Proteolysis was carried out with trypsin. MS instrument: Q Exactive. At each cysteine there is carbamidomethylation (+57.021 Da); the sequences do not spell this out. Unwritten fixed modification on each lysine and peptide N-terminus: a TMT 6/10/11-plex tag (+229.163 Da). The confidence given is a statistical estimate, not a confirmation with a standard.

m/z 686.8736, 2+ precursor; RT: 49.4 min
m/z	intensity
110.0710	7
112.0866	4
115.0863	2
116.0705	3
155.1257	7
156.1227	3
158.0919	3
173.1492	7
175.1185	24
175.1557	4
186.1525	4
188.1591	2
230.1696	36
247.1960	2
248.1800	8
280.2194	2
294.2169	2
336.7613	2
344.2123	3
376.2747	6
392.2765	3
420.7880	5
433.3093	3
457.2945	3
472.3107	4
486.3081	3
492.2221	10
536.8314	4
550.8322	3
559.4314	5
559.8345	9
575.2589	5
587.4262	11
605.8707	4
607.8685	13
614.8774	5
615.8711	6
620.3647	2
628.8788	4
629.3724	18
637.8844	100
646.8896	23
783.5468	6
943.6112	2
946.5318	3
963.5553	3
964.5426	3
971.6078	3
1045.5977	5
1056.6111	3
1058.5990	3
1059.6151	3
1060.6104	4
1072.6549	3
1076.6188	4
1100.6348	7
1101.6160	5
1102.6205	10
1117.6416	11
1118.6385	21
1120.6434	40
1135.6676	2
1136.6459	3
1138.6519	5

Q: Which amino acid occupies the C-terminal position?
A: R = arginine.

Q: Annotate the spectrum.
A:
175.1185,y1 +R
492.2221,y4 +GME
587.4262,b1 +K
158.0919,y1-NH3
575.2589,y5-H3PO4
783.5468,b3-H3PO4
420.7880,b4-H3PO4++
971.6078,b5-H3PO4
486.3081,b5-H3PO4++
1100.6348,b6-H3PO4
550.8322,b6-H3PO4++
559.4314,a1
637.8844,p-H3PO4++
112.0866,Imm-R-NH3
230.1696,whole tag

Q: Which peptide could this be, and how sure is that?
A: KLT(ph)GMER
Chance of being right: 99%

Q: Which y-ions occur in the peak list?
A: y1 and y4.

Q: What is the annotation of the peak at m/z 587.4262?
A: At m/z 587.4262 the ion is b1, which denotes the first residue (K), charge 1+.

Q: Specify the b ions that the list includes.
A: b1.